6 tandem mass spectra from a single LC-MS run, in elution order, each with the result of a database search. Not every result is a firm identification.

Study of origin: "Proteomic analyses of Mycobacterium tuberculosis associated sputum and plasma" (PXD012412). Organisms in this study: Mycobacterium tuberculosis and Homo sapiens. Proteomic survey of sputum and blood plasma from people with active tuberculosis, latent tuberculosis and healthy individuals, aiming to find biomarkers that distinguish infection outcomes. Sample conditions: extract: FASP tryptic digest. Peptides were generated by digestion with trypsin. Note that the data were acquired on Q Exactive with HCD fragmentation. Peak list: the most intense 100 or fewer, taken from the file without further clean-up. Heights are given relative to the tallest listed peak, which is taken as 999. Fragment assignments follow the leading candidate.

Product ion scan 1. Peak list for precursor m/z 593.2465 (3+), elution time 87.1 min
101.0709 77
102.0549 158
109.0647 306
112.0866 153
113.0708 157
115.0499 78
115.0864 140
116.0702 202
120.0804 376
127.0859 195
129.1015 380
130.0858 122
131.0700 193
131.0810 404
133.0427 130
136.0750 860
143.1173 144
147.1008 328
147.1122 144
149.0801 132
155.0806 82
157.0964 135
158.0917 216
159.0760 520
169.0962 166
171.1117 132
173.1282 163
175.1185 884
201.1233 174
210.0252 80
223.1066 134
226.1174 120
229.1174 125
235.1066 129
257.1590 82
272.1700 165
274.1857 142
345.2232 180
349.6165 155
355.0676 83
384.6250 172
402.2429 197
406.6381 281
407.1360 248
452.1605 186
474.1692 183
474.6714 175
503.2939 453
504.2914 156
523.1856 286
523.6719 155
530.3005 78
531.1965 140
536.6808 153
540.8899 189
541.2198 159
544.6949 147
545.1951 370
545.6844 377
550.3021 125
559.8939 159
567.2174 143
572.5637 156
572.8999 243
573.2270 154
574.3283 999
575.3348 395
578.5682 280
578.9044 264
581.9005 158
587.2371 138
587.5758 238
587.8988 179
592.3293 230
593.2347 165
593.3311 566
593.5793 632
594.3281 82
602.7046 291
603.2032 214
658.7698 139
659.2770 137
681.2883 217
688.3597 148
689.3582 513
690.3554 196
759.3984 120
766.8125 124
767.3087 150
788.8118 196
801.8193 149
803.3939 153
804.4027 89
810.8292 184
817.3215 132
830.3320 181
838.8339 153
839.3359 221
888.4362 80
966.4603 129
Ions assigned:
m/z 101.0709: immonium Q
m/z 102.0549: immonium E
m/z 112.0866: immonium R-NH3
m/z 131.0810: a(2)
m/z 136.0750: immonium Y
m/z 158.0917: y(1)-NH3
m/z 159.0760: b(2)
m/z 175.1185: y(1)
m/z 257.1590: y(2)-NH3
m/z 274.1857: y(2)
m/z 402.2429: y(3)
m/z 503.2939: y(4)
m/z 574.3283: y(5)
m/z 575.3348: y(5) 13C
m/z 587.2371: precursor-H2O 3+
m/z 587.5758: precursor-NH3 3+
m/z 689.3582: y(6)
m/z 690.3554: y(6) 13C
m/z 766.8125: y(13) 2+
m/z 767.3087: y(13) 2+ 13C
m/z 801.8193: y(14)-NH3 2+
m/z 803.3939: y(7)
m/z 804.4027: y(7) 13C
m/z 830.3320: y(15)-NH3 2+
m/z 838.8339: y(15) 2+
m/z 839.3359: y(15) 2+ 13C
m/z 966.4603: y(8)
Best hit: TGSGDIENYNDATQVR with a calcium ion in place of two protons (+37.947 Da); the site is not settled
Posterior probability: 90%
Observed mass: 1776.718 Da

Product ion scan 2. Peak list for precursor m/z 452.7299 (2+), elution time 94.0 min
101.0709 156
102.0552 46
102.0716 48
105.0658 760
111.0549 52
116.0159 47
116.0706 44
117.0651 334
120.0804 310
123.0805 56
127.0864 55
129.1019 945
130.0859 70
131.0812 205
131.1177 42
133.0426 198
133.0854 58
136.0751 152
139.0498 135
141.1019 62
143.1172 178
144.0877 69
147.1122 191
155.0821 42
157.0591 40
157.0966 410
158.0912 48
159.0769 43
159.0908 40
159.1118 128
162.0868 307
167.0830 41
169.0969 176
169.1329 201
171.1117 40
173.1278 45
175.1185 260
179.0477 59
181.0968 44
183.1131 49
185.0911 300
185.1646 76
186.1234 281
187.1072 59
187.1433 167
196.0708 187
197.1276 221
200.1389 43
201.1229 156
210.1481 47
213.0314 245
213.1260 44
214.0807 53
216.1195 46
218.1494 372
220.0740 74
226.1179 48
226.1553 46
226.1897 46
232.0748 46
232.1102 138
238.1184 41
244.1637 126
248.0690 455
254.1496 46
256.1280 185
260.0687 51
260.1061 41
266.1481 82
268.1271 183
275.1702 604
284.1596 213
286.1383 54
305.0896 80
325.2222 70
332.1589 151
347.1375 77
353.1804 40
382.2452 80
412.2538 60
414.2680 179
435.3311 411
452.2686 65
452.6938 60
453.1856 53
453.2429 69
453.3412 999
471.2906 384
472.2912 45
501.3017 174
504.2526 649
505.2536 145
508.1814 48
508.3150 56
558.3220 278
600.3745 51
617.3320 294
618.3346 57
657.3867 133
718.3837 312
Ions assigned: none made
Best hit: unassigned
Observed mass: 903.445 Da

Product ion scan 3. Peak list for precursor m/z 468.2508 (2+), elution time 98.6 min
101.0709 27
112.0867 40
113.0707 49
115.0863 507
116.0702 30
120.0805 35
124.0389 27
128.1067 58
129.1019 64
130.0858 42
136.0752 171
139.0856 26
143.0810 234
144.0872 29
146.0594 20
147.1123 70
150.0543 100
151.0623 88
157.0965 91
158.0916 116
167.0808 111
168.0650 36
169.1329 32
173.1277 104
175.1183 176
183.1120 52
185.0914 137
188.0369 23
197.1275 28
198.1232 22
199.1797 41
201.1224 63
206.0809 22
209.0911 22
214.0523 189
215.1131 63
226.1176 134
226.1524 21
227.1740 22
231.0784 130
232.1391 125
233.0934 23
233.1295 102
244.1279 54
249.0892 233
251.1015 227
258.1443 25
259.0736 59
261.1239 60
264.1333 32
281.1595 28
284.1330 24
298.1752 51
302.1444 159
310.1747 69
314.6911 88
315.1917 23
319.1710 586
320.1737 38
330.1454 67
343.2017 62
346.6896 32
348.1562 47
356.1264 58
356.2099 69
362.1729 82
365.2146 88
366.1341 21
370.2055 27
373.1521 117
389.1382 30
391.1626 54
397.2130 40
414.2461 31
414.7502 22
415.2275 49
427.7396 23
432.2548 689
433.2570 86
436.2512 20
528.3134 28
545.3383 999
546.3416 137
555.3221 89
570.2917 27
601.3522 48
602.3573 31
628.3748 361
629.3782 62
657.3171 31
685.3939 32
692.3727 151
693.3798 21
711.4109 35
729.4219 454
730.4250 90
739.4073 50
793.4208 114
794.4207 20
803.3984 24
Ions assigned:
m/z 112.0867: immonium R-NH3
m/z 115.0863: a(1)
m/z 143.0810: b(1)
m/z 158.0916: y(1)-NH3
m/z 173.1277: int IS-CO
m/z 175.1183: y(1)
m/z 183.1120: int IS-H2O
m/z 199.1797: int LI-CO
m/z 201.1224: int IS
m/z 215.1131: y(2)-NH3
m/z 226.1176: b(2)-H2O
m/z 227.1740: int LI
m/z 231.0784: int TM(+15.99)-H2O
m/z 232.1391: y(2)
m/z 233.1295: int M(+15.99)L-CO
m/z 244.1279: b(2)
m/z 249.0892: int TM(+15.99)
m/z 258.1443: int ISG
m/z 261.1239: int M(+15.99)L
m/z 302.1444: y(3)-NH3
m/z 314.6911: y(6)-CH4SO 2+
m/z 315.1917: y(6)-CH4SO 2+ 13C
m/z 319.1710: y(3)
m/z 320.1737: y(3) 13C
m/z 346.6896: y(6) 2+
m/z 362.1729: int TM(+15.99)L
m/z 365.2146: y(7)-CH4SO 2+
m/z 373.1521: b(3)-H2O
m/z 391.1626: b(3)
m/z 397.2130: y(7) 2+
m/z 414.2461: y(4)-H2O
m/z 415.2275: y(4)-NH3
m/z 432.2548: y(4)
m/z 433.2570: y(4) 13C
m/z 436.2512: precursor-CH4SO 2+
m/z 528.3134: y(5)-NH3
m/z 545.3383: y(5)
m/z 546.3416: y(5) 13C
m/z 628.3748: y(6)-CH4SO
m/z 629.3782: y(6)-CH4SO 13C
m/z 692.3727: y(6)
m/z 693.3798: y(6) 13C
m/z 729.4219: y(7)-CH4SO
m/z 730.4250: y(7)-CH4SO 13C
m/z 793.4208: y(7)
m/z 794.4207: y(7) 13C
Best hit: (+43.01)-VTM(+15.99)LISGR
Posterior probability: 90%
Molecular formula: C38H70N12O13S
Error: -3.8 ppm
Organism: Homo sapiens
Observed mass: 934.487 Da

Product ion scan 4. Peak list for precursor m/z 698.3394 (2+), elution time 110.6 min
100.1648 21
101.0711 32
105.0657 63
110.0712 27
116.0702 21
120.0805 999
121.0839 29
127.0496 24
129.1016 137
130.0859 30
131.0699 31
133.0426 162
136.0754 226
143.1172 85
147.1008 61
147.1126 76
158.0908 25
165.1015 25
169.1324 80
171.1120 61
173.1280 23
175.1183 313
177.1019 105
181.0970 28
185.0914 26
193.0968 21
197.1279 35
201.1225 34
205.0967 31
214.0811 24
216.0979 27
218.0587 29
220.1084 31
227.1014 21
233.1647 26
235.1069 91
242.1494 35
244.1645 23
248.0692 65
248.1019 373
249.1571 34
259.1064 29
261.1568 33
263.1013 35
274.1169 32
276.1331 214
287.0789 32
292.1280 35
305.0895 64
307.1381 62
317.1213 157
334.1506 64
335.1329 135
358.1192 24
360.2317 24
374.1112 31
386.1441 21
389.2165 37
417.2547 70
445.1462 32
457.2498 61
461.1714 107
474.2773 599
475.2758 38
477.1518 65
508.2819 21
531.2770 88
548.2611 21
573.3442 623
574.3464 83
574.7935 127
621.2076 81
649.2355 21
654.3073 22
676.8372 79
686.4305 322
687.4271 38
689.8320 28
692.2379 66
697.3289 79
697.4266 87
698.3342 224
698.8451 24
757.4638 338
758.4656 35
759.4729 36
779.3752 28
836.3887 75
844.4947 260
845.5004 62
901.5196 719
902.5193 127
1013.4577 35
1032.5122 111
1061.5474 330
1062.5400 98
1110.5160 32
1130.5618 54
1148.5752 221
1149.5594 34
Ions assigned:
m/z 120.0805: immonium F
m/z 121.0839: immonium F 13C
m/z 133.0426: immonium C(cam)
m/z 158.0908: y(1)-NH3
m/z 175.1183: y(1)
m/z 216.0979: int GSA
m/z 218.0587: int C(+57.02)G
m/z 220.1084: a(2)
m/z 235.1069: int FS
m/z 248.0692: int SC(+57.02)
m/z 248.1019: b(2)
m/z 287.0789: int SC(+57.02)G-H2O
m/z 305.0895: int SC(+57.02)G
m/z 307.1381: a(3)
m/z 317.1213: b(3)-H2O
m/z 335.1329: b(3)
m/z 360.2317: y(3)
m/z 417.2547: y(4)
m/z 457.2498: y(5)-NH3
m/z 474.2773: y(5)
m/z 475.2758: y(5) 13C
m/z 477.1518: b(4)-H2O
m/z 531.2770: y(11) 2+
m/z 573.3442: y(6)
m/z 574.3464: y(6) 13C
m/z 574.7935: y(12) 2+
m/z 621.2076: b(6)-H2O
m/z 686.4305: y(7)
m/z 689.8320: precursor-NH3 2+
m/z 692.2379: b(7)-H2O
m/z 757.4638: y(8)
m/z 758.4656: y(8) 13C
m/z 844.4947: y(9)
m/z 845.5004: y(9) 13C
m/z 901.5196: y(10)
m/z 902.5193: y(10) 13C
m/z 1061.5474: y(11)
m/z 1130.5618: y(12)-H2O
m/z 1148.5752: y(12)
Best hit: (+43.01)-GFSC(+57.02)GSAIVGGGKR
Posterior probability: 80%
Observed mass: 1394.664 Da

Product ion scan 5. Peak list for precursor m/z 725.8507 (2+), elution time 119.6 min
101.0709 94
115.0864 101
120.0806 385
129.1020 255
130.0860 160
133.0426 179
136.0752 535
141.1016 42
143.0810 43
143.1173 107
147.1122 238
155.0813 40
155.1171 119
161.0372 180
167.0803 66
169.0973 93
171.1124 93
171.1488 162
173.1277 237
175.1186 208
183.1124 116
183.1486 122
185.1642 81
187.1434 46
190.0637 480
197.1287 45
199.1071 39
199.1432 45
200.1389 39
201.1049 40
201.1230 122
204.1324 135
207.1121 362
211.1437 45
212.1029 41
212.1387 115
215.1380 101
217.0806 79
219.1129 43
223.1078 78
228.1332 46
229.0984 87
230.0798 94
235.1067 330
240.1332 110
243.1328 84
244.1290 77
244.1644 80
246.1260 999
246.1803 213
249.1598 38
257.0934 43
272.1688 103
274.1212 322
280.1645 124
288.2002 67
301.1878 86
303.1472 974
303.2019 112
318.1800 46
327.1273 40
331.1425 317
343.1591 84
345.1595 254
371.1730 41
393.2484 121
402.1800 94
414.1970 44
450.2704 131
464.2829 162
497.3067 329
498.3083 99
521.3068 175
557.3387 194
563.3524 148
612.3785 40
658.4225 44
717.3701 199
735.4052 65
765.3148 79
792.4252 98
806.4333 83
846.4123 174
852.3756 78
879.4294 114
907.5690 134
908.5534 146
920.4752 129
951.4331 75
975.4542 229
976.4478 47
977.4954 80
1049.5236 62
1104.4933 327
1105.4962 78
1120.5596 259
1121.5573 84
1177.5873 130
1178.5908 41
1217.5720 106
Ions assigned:
m/z 120.0806: immonium F
m/z 129.1020: y(1)-H2O
m/z 130.0860: y(1)-NH3
m/z 133.0426: immonium C(cam)
m/z 147.1122: y(1)
m/z 190.0637: a(1)
m/z 246.1803: y(2)
m/z 303.1472: a(2)
m/z 318.1800: int VAF
m/z 331.1425: b(2)
m/z 343.1591: int AGDV
m/z 393.2484: y(3)
m/z 402.1800: b(3)
m/z 464.2829: y(4)
m/z 563.3524: y(5)
m/z 735.4052: y(7)
m/z 806.4333: y(8)
m/z 920.4752: y(9)
m/z 1049.5236: y(10)
m/z 1120.5596: y(11)
m/z 1121.5573: y(11) 13C
Best hit: (+57.02)-C(+57.02)LAENAGDVAFVK
Posterior probability: 35%
Could also be: C(+57.02)LAE(+57.02)NAGDVAFVK, probability 15%; C(+57.02)LAENAGD(+57.02)VAFVK, probability 10%
The site of the modification is ambiguous.
Observed mass: 1449.687 Da

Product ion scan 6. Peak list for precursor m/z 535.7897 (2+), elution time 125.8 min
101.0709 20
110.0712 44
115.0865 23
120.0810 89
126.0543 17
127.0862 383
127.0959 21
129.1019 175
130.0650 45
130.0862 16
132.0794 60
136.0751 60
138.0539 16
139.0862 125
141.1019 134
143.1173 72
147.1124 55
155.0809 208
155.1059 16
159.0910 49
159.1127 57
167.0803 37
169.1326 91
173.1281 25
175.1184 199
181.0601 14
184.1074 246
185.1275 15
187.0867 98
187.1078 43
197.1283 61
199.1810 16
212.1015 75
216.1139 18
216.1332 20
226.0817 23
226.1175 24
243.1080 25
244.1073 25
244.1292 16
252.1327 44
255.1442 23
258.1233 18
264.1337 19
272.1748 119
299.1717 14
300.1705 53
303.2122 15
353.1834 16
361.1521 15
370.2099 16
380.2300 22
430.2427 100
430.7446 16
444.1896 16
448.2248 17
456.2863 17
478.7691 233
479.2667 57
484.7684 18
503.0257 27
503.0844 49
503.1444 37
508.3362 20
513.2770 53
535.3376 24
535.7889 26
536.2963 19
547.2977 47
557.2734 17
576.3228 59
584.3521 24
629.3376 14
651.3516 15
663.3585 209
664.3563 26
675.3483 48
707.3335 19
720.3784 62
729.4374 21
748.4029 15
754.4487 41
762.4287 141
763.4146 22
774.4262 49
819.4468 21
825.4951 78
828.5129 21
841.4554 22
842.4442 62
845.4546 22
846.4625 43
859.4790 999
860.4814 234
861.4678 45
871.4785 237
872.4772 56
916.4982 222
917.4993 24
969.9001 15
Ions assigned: none made
Best hit: no confident match
Observed mass: 1069.565 Da